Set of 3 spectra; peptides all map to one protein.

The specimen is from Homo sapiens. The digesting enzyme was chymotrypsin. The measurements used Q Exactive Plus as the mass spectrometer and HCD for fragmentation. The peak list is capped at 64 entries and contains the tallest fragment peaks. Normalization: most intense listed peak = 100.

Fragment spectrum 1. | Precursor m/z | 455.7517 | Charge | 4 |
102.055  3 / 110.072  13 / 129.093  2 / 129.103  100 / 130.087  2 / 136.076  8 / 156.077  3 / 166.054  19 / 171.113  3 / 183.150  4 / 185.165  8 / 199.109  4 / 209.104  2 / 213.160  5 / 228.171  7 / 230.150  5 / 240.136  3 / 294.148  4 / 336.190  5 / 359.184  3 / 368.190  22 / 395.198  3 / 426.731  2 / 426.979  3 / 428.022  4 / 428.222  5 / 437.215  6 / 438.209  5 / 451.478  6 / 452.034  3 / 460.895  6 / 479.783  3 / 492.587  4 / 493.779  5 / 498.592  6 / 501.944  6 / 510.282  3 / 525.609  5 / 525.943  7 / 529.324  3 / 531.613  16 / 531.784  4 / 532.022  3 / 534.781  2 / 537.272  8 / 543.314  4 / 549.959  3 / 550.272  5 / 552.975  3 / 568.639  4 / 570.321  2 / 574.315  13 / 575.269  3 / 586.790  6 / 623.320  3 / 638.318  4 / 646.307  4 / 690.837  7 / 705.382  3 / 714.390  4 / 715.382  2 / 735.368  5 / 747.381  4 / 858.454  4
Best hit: VKVIAHGKDHPTAATKM[Oxidation] (confidence 99%)
Ion assignments:
102.055 y1-CH4SO
110.072 imm. H
166.054 y1
228.171 b2
230.150 y2-CH4SO
294.148 y2
336.190 y7-CH4SO^2
359.184 y7-H2O^2
368.190 y7^2
395.198 y3
437.215 y12^3
438.209 int. HGKD
460.895 y13^3
498.592 y14^3
531.613 y15^3
537.272 y5
543.314 b10^2
570.321 int. PTAATK
574.315 y16^3
586.790 y11^2
638.318 y6
646.307 y12-H2O^2
690.837 y13^2
715.382 y14-CH4SO^2
735.368 y7
747.381 y14^2

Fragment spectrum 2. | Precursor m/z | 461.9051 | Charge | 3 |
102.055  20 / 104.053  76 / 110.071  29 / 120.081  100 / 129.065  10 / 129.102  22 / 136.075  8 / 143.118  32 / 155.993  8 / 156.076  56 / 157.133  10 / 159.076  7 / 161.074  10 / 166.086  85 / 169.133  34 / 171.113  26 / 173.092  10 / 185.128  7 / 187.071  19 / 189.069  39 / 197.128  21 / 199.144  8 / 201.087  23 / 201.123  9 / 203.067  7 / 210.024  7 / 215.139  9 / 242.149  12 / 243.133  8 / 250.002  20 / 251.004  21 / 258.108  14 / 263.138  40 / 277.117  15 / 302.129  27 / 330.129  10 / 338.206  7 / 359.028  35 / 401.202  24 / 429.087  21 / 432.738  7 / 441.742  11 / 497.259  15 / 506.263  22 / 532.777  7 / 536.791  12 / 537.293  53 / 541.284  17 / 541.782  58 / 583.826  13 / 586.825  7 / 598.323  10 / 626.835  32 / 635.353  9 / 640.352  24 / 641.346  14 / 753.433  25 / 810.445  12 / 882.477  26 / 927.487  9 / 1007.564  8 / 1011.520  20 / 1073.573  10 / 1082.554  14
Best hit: MGLAEELVRAGTH (confidence 99%)
Ion assignments:
102.055 imm. E
104.053 imm. M
110.071 imm. H
129.065 y2^2
156.076 y1
161.074 a2
189.069 b2
242.149 int. GLA
330.129 int. AEE
432.738 y8-H2O^2
441.742 y8^2
497.259 y9-H2O^2
506.263 y9^2
532.777 y10-H2O^2
541.284 y5
541.782 y10^2
598.323 y11^2
626.835 y12^2
640.352 y6
753.433 y7
882.477 y8
1011.520 y9
1082.554 y10

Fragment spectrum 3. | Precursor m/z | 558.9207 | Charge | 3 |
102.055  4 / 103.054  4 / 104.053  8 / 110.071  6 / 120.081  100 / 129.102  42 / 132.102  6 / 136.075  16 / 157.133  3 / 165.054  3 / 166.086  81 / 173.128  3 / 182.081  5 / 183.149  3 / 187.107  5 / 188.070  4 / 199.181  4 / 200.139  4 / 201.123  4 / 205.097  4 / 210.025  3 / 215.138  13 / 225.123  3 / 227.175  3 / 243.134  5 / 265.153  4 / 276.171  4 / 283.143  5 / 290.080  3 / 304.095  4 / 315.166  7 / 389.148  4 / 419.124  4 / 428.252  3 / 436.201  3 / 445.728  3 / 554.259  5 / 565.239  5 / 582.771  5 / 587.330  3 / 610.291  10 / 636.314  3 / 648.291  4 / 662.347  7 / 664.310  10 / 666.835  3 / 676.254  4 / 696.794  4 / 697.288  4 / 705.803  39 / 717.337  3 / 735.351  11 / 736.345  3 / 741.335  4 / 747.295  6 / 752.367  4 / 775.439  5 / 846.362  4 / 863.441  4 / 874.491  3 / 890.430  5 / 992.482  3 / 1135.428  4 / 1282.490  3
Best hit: KFC[Carbamidomethyl]EVAKEN[Deamidated]GMDVF (confidence 99%)
Ion assignments:
102.055 imm. E
104.053 imm. M
120.081 imm. F
166.086 y1
200.139 int. AK
265.153 y2
276.171 b2
290.080 int. C[Carbamidomethyl]E
304.095 int. N[Deamidated]GM
389.148 int. C[Carbamidomethyl]EV
419.124 int. N[Deamidated]GMD
428.252 int. EVAK
436.201 b3
554.259 b9^2
565.239 b4
582.771 b10^2
636.314 a5
648.291 b11^2
664.310 b5
696.794 b12-H2O^2
697.288 b12-NH3^2
705.803 b12^2
717.337 b6-H2O
735.351 b6
863.441 b7
992.482 b8

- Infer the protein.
  Pyruvate carboxylase, mitochondrial (PC, P11498).

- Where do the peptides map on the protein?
  VKVIAHGKDHPTAATKM (427-443), KFCEVAKENGMDVF (661-674), MGLAEELVRAGTH (724-736).

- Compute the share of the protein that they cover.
  44 of 1178 residues (4%).